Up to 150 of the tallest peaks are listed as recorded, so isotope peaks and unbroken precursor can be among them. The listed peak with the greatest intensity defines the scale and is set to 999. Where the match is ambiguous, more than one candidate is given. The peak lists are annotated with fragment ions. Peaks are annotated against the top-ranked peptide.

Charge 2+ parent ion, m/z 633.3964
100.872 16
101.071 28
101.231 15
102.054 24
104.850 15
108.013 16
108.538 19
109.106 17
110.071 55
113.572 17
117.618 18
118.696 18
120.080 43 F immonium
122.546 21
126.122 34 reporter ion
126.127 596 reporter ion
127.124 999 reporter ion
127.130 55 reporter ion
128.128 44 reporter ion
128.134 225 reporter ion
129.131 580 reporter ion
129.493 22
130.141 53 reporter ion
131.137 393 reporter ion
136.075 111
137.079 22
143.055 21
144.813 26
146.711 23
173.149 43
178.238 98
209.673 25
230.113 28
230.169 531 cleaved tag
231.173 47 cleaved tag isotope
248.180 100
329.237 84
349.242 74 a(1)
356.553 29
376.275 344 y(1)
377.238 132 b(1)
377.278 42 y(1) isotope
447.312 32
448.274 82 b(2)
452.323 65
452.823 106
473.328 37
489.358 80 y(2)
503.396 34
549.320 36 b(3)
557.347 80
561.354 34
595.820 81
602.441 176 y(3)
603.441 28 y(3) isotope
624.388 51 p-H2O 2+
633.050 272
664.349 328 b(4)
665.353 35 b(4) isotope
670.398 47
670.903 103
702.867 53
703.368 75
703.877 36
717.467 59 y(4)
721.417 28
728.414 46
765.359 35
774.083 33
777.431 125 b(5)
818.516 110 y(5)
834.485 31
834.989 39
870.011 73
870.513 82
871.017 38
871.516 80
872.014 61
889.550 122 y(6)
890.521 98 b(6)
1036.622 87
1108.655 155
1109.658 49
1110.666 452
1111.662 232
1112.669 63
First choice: (+229.16)-FATDIIK(+229.16)
Certainty: confident
Alternatives: none
Mods: a TMT 6/10/11-plex tag on the N-terminus and a TMT 6/10/11-plex tag on K7
Error: -1.1 ppm
Intensity explained: 61%
Source protein: inorganic diphosphatase (PPA1, A0ABI7YW96)
Residues: 215-221
Termini: one end was not made by the enzyme

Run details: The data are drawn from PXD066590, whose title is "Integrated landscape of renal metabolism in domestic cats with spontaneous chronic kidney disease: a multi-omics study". The sample under study is from Felis catus. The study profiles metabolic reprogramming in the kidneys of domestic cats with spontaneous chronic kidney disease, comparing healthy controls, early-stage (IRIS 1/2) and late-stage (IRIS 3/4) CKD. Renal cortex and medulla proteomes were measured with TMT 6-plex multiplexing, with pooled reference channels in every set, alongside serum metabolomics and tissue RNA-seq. The sample: material: kidney cortex. The proteins had been digested by trypsin. For these measurements the instrument was Orbitrap Fusion Lumos.